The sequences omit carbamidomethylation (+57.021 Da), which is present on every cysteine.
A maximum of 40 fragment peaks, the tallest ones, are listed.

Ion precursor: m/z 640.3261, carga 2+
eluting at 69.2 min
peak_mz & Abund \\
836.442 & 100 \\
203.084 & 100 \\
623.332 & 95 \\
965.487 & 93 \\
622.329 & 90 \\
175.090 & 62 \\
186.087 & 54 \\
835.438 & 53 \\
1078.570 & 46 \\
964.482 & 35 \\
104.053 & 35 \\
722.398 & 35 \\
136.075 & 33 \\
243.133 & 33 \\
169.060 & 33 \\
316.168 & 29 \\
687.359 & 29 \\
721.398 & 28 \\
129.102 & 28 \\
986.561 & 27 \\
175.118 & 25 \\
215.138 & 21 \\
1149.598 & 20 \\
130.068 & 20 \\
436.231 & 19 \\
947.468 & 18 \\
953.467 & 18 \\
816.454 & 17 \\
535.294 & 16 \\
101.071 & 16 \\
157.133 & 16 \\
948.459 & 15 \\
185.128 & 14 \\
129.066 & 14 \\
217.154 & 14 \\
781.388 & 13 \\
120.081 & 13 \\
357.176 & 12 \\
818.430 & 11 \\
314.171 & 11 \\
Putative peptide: MALENVSVNFR (0.99)
Mods: none; Chemical formula: C55H90N16O17S; Error: -1.1 ppm; Matched intensity: 39%; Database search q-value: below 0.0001; Stretches of unproven order: M1-A2, N9-F10
Peak annotations: {"104.053": "imm. M", "120.081": "imm. F", "175.090": "a2", "175.118": "y1", "203.084": "b2", "314.171": "internal-ALE", "316.168": "b3", "357.176": "internal-LEN", "436.231": "y3", "535.294": "y4", "622.329": "y5", "721.398": "y6", "835.438": "y7", "964.482": "y8"}

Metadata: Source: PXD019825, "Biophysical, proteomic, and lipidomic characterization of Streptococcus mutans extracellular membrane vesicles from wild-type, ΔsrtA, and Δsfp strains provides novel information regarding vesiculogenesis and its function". Species: Streptococcus mutans serotype C. Experimental condition: material: cytoplasmic membrane; medium: Terleckyj defined medium; genotype: sfp deletion. Protease for the digest: trypsin. Instrument for these spectra: Q Exactive HF.